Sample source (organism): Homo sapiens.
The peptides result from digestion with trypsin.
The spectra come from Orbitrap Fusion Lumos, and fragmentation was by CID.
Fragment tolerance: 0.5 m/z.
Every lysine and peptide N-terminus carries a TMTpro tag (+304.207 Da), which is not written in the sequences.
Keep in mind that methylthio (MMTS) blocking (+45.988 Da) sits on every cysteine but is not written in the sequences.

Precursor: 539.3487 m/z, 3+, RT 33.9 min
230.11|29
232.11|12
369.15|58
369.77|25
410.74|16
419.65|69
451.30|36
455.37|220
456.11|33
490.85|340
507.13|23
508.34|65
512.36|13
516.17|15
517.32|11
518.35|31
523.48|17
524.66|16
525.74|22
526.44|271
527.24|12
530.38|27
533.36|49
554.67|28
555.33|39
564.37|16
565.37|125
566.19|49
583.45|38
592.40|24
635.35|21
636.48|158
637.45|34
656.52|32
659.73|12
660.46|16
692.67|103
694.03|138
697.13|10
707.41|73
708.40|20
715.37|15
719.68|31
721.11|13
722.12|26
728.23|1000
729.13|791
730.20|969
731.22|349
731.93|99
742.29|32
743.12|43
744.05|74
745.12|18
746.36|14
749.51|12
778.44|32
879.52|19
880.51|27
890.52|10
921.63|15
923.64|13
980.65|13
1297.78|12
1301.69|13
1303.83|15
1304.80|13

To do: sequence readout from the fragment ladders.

Precursor at m/z 539.3487 and 3+, hence neutral mass 1615.024 Da.

Reading the y ions from the C-terminus, with water plus a proton (19.018) as the start:
y1 451.30: +432.28 = K(+304.21)
y2 508.34: +57.04 = G
y3 565.37: +57.03 = G
y4 636.48: +71.11 = A
y5 707.41: +70.93 = A
y6 778.44: +71.03 = A
y7 879.52: +101.08 = T
How far from the last y ion to MH+? 736.51 = K(+304.21) with the terminal +304.21

Peptide match KTAAAGGK; calc. mass 1615.024 Da.

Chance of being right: 99%
Ions assigned: 451.30: y1, 455.37: b3^2+, 490.85: b4^2+, 508.34: y2, 526.44: b5^2+, 533.36: precursor-H2O^3+, 555.33: b6^2+, 565.37: y3, 566.19: y3 isotope, 583.45: b7^2+, 636.48: y4, 637.45: y4 isotope, 707.41: y5, 708.40: y5 isotope, 778.44: y6, 879.52: y7, 980.65: b4